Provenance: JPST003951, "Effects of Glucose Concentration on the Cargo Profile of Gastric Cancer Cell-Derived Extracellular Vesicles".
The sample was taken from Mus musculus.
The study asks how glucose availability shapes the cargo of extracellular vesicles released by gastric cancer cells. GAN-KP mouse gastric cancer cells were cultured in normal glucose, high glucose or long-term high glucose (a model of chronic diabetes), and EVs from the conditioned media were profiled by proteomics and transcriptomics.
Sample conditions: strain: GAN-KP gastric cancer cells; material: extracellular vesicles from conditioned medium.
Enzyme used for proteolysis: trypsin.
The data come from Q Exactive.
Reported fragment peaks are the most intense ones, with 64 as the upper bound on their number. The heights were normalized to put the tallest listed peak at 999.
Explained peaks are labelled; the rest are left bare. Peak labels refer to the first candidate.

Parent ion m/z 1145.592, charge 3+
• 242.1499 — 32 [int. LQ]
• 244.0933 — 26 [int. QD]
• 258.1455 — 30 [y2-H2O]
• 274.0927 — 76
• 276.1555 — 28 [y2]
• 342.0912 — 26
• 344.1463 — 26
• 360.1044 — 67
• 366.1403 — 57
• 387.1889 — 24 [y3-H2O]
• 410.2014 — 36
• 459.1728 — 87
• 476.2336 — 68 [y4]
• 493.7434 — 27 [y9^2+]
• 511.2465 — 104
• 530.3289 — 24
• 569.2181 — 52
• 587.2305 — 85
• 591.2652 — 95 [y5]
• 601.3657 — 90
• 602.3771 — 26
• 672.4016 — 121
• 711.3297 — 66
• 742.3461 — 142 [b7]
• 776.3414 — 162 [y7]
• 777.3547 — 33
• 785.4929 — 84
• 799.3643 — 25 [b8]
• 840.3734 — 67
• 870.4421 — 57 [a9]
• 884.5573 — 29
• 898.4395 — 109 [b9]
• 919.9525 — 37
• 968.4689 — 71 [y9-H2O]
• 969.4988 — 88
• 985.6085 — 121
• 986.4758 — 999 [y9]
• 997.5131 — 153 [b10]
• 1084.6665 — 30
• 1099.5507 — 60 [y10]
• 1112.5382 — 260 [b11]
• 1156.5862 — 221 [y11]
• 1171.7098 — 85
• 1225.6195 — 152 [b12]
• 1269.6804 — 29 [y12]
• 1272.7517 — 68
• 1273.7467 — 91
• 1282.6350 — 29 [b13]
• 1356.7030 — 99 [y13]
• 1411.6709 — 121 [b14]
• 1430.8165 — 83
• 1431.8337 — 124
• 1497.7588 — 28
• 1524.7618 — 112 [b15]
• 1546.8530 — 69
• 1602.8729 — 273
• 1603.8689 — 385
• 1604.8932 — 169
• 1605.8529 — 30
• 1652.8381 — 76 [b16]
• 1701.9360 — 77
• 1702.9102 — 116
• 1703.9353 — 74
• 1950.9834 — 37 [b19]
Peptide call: ALDRNGDGVVDIGELQQGLQSLGIPLGQDAEEK
Reliability: very high
Modified residues: none
Formula: C145H240N42O54
Matched intensity: 51%
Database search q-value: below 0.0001
Taxon: Mus musculus
Neutral mass: 3433.754 Da
Order not fixed by the main ion series: A1-D7, Q17-L19, P25-L26, G27-Q28, A30-E31, E32-K33